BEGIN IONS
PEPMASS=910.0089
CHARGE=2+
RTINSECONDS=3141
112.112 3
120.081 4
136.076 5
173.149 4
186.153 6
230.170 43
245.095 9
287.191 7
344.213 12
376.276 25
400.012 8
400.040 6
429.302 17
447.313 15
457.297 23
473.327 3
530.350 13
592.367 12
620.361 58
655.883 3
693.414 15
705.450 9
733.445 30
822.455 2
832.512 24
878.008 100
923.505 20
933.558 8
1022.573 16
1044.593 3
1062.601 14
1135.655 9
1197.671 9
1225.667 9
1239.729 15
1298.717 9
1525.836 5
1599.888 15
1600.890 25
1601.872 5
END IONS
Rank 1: [TMT6plex]-GGLYIVTEYM[Oxidation]AK[TMT6plex] (confidence 99%)
Molecular formula: C78[13C]8H137N15[15N]2O23S
Theoretical neutral mass: 1818.0003 Da
Error: +1.6 ppm
Backbone bonds with an ion: 11 of 11
From protein: Tyrosine-protein kinase CSK (Csk, P32577)
Stretches of unproven order: none
Fragment annotation: 878.008 prec-CH4SO++ | 620.361 b4 | 230.170 cleaved tag | 733.445 b5 | 376.276 y1 | 832.512 b6 | 457.297 b3 | 923.505 y6-CH4SO | 429.302 a3 | 1022.573 y7-CH4SO | 693.414 y4-CH4SO | 447.313 y2 | 1062.601 b8 | 530.350 y3-CH4SO | 592.367 a4 | 344.213 b2 | 1298.717 y9-CH4SO | 1135.655 y8-CH4SO | 1197.671 a9 | 1225.667 b9 | 705.450 a5 | 933.558 b7 | 287.191 b1 | 136.076 Imm-Y | 1044.593 b8-H2O | 822.455 y5-CH4SO

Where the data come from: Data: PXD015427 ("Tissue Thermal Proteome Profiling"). Sampled organism(s): Rattus norvegicus. The proteins had been digested by trypsin. The mass spectrometer used was Q Exactive, with HCD as the fragmentation method.